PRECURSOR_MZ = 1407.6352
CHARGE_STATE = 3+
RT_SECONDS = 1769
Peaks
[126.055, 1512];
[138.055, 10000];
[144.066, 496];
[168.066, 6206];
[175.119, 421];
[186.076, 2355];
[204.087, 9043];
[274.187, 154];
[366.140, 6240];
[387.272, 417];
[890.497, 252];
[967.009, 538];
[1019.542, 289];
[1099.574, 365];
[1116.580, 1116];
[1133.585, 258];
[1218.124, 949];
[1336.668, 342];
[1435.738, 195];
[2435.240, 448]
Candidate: LDAPTNLQFVN[Glycan:HexNAc5Hex6]ETDSTVLVR as its M+1 isotope
How sure: 0.90
Modified residues: an N-glycan of composition HexNAc5Hex6 on N11; Elemental formula: C173H283N31O89; Calculated mass: 4218.8572 Da; Matched intensity: 95%; Source protein: Fibronectin (FN1, P02751); Position in protein: 997-1016; Protein's organism: Homo sapiens; Measured neutral mass: 4219.884 Da (M+1 peak)
Ions assigned:
  138.055 HexNAc fragment
  144.066 HexNAc fragment
  168.066 HexNAc-2H2O
  175.119 y1
  186.076 HexNAc-H2O
  204.087 HexNAc
  274.187 y2
  366.140 HexHexNAc
  387.272 y3
  890.497 y8
  967.009 y17 2+
  1019.542 y9
  1099.574 b10
  1116.580 Y0 2+
  1133.585 y10
  1218.124 Y1 2+
  2435.240 Y1

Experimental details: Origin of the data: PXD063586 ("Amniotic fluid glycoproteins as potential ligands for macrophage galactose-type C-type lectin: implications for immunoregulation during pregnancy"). The analysed material came from Homo sapiens. Sample details: material: amniotic fluid. Peptides were produced with trypsin as the protease. Note that the instrument was Orbitrap Exploris 480.